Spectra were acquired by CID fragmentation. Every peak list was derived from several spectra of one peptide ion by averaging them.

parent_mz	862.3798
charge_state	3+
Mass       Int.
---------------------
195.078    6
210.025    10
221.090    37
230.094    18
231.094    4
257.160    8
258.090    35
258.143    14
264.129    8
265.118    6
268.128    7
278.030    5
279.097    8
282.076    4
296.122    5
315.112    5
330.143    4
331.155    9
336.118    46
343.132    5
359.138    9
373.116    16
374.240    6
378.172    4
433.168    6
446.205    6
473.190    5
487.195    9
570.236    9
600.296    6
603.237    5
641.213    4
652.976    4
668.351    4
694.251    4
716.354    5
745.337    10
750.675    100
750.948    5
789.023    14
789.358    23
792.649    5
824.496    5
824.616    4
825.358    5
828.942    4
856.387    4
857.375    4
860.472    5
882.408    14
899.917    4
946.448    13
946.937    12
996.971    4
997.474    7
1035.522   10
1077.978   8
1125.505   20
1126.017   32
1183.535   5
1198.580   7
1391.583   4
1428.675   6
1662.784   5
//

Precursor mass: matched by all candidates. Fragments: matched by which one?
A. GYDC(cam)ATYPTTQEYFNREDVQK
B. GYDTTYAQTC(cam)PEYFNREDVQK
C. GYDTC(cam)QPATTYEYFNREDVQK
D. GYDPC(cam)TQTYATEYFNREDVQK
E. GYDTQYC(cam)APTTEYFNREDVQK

D, i.e. GYDPC(cam)TQTYATEYFNREDVQK. Number of matched b and y ions: 6 for A, 6 for B, 7 for C, 13 for D and 7 for E.

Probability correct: 99%
Peak labels:
b(2)+	221.090
y(2)-H2O+	257.160
y(2)-NH3+	258.143
TQT internal	331.155
b(3)+	336.118
PC(cam)T internal	359.138
DPC(cam) internal	373.116
y(3)+	374.240
b(4)+	433.168
PC(cam)TQ internal	487.195
y(5)-H2O+	600.296
b(6)+	694.251
y(18)+++	750.675
y(19)+++	789.023
y(19)+++ iso1	789.358
p-H2O+++	856.387
y(14)++	882.408
y(15)++	946.448
y(15)++ iso1	946.937
y(16)++	996.971
y(16)++ iso1	997.474
y(8)+	1035.522
y(18)++	1125.505
y(18)++ iso1	1126.017
y(9)+	1198.580
y(11)+	1428.675
y(13)+	1662.784